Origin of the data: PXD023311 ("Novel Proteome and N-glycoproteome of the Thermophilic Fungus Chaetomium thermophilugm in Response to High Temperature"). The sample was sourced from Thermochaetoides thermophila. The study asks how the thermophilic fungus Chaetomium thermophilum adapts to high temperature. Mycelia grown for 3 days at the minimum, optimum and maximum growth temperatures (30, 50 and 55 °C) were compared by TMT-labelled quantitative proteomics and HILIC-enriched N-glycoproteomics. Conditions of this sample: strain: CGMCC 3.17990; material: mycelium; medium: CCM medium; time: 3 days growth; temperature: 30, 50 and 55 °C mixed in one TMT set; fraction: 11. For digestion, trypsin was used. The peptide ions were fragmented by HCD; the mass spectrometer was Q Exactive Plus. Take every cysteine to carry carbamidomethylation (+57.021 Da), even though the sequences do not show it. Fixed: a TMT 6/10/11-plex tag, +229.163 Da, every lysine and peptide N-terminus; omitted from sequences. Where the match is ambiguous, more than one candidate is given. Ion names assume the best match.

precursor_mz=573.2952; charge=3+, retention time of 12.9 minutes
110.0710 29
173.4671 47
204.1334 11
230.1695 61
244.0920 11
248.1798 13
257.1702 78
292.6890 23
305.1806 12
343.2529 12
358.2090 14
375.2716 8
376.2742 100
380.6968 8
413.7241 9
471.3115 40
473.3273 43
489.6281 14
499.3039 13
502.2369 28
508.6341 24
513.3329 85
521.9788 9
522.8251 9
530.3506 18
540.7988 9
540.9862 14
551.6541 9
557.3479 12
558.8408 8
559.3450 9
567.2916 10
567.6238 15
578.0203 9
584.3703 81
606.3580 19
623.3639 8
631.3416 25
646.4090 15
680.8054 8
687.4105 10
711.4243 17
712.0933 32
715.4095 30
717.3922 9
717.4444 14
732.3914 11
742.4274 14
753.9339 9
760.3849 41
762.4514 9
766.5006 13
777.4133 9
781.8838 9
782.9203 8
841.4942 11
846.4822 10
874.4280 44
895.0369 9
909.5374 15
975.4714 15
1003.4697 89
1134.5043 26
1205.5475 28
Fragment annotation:
- 376.2742: y1
- 513.3329: y2
- 257.1702: y2(2+)
- 584.3703: y3
- 292.6890: y3(2+)
- 715.4095: y4
- 358.2090: y4(2+)
- 343.2529: b1
- 471.3115: b2
- 631.3416: b3
- 760.3849: b4
- 874.4280: b5
- 1003.4697: b6
- 1134.5043: b7
- 1205.5475: b8
- 413.7241: y5-H2O(2+)
- 732.3914: a4
- 975.4714: a6
- 567.2916: precursor-H2O(3+)
- 567.6238: precursor-NH3(3+)
- 244.0920: internal EN
- 110.0710: imm H
- 230.1695: whole tag
Candidates, best first:
1. LQCENEMAHK, probability 99%
PTMs: only the fixed ones | Chemical formula: C66[13C]8H122N18[15N]2O22S2 | Monoisotopic mass: 1716.8693 Da | Intensity explained: 60% | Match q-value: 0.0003 | Protein match: J domain-containing protein (CTHT_0001630, G0RZ42) | Position in protein: 314-323 | Species: Chaetomium thermophilum | Measured neutral mass: 1716.864 Da | Order not shown by the fragments: none